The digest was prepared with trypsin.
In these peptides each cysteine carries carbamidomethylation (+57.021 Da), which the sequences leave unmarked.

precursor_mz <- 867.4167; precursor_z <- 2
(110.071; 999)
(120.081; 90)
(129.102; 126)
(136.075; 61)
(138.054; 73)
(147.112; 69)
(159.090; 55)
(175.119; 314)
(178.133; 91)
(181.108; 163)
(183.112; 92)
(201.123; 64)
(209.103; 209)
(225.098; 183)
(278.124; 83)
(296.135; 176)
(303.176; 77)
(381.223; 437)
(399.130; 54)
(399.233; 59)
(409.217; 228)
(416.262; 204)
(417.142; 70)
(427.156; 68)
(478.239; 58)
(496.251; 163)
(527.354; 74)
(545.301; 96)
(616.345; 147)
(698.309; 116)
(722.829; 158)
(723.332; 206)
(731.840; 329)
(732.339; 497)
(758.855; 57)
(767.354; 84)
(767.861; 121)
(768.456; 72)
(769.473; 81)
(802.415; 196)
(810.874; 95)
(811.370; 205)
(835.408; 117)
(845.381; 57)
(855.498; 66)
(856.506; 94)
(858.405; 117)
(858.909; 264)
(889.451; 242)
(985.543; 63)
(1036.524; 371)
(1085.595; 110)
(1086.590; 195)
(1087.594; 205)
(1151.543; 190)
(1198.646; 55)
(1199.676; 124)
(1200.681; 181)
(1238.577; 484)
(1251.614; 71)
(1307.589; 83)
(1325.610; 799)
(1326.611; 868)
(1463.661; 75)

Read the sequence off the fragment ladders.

The precursor sits at m/z 867.4167 with charge 2+, so the neutral mass is 1732.819 Da.

y ladder, starting at 19.018 for water plus a proton, read from the C-terminus:
y1 175.119: +156.101 = R
y2 303.176: +128.057 = Q
y3 416.262: +113.086 = L/I
y4 545.301: +129.039 = E
y5 616.345: +71.044 = A
y6 802.415: +186.070 = W
y7 889.451: +87.036 = S
y8 1036.524: +147.073 = F
y9 1151.543: +115.019 = D
y10 1238.577: +87.034 = S
y11 1325.610: +87.033 = S
Mass difference, last y ion to MH+: 408.22 = an unresolved gap

For the b series, read from the N-terminus and start from a proton (1.007):
b2 201.123: +200.116 = a gap that may be L/I + S, or T + V (this step gives no order)
b4 409.217: +208.094 = a gap that may be A + H (this step gives no order)
b5 496.251: +87.034 = S
b7 698.309: +202.058 = a gap that may be A + M, or D + S (this step gives no order)
b8 845.381: +147.072 = F

Reading, N- to C-terminus: <200.116><208.094>SSDFSWAELQR (unresolved stretches are given as masses). L is written for L/I.

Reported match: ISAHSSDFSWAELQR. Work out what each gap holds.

200.116 = IS (calculated 200.116)
208.094 = AH (calculated 208.096)
Peptide mass: 1732.817 Da (calculated).

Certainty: secure, 99%
Fragment matches:
| m/z | ion |
|---|---|
| 110.071 | imm H |
| 120.081 | imm F |
| 159.090 | imm W |
| 175.119 | y1 |
| 181.108 | internal AH-CO |
| 183.112 | b2-H2O |
| 201.123 | b2 |
| 209.103 | internal AH |
| 225.098 | internal HS |
| 278.124 | internal SAH-H2O |
| 296.135 | internal SAH |
| 303.176 | y2 |
| 381.223 | a4 |
| 399.233 | y3-NH3 |
| 409.217 | b4 |
| 416.262 | y3 |
| 427.156 | internal HSSD |
| 478.239 | b5-H2O |
| 496.251 | b5 |
| 545.301 | y4 |
| 616.345 | y5 |
| 698.309 | b7 |
| 722.829 | y12-H2O++ |
| 723.332 | y12-NH3++ |
| 731.840 | y12++ |
| 732.339 | y12++ isotope |
| 758.855 | y13-NH3++ |
| 767.354 | y13++ |
| 767.861 | y13++ isotope |
| 802.415 | y6 |
| 810.874 | y14++ |
| 845.381 | b8 |
| 858.405 | parent-H2O++ |
| 858.909 | parent-NH3++ |
| 889.451 | y7 |
| 1036.524 | y8 |
| 1151.543 | y9 |
| 1238.577 | y10 |
| 1307.589 | y11-H2O |
| 1325.610 | y11 |
| 1326.611 | y11 isotope |